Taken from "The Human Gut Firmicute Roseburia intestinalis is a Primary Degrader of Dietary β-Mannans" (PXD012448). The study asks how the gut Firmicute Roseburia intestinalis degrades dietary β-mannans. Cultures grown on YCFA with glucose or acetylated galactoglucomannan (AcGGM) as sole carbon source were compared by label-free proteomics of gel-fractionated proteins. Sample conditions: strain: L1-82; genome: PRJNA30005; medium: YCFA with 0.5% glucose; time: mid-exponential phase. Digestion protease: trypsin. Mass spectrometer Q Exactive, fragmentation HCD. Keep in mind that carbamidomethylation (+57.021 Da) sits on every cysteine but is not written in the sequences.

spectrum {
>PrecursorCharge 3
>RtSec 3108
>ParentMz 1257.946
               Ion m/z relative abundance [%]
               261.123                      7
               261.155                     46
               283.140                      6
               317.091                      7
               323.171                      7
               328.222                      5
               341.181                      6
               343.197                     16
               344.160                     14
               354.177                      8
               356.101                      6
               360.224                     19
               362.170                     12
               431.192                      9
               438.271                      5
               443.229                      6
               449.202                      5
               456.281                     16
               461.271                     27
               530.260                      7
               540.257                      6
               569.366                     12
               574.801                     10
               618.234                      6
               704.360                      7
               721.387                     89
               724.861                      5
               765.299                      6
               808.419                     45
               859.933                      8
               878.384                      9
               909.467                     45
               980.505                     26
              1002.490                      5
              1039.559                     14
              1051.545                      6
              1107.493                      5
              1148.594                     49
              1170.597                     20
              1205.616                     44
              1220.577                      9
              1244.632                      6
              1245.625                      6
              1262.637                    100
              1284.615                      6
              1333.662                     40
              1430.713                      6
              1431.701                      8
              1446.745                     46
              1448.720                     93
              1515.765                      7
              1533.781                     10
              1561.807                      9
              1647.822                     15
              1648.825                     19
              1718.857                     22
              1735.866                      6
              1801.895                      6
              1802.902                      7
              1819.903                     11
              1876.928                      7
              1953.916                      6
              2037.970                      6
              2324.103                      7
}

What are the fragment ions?
261.155 (y(2) +NK) | 360.224 (y(3) +V) | 461.271 (y(4) +T) | 721.387 (y(6) +PY) | 808.419 (y(7) +S) | 909.467 (y(8) +T) | 980.505 (y(9) +A) | 1051.545 (y(10) +A) | 1148.594 (y(11) +P) | 574.801 (y(11)++) | 1205.616 (y(12) +G) | 1262.637 (y(13) +G) | 1448.720 (y(14) +W) | 724.861 (y(14)++) | 1561.807 (y(15) +I) | 1648.825 (y(16) +S) | 1735.866 (y(17) +S) | 328.222 (b(3) +LIT) | 456.281 (b(4) +Q) | 569.366 (b(5) +L) | 1039.559 (b(9)) | 1170.597 (b(10) +M) | 1333.662 (b(11) +Y) | 1446.745 (b(12) +I) | 1533.781 (b(13) +S) | 1647.822 (b(14) +N) | 1718.857 (b(15) +A) | 859.933 (b(15)++) | 1819.903 (b(16) +T) | 1876.928 (b(17) +G) | 2324.103 (b(21)) | 343.197 (y(3)-NH3) | 704.360 (y(6)-NH3) | 1244.632 (y(13)-H2O) | 1430.713 (y(14)-H2O) | 1431.701 (y(14)-NH3) | 438.271 (b(4)-H2O) | 1515.765 (b(13)-H2O) | 1801.895 (b(16)-H2O) | 261.123 (internal-PY) | 283.140 (internal-GGPA) | 341.181 (internal-PAAT) | 344.160 (internal-PYT-H2O) | 362.170 (internal-PYT) | 449.202 (internal-TSPY) | 1245.625 (y(13)-H2O iso1) | 1802.902 (b(16)-H2O iso1)

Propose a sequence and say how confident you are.
LITQLFGEHMYISNATGCSSIWGGPAATSPYTVNK
Confidence in the match: near certain

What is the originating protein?
Pyruvate:ferredoxin oxidoreductase (nifJ, C7GD83), residues 828 to 862.

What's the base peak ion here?
Identity of m/z 1262.637: y(13) - the last 13 residues (GGPAATSPYTVNK), charge 1+.

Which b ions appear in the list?
b3, b4, b5, b9, b10, b11, b12, b13, b14, b15, b16, b17 and b21.

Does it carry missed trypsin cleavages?
There are none.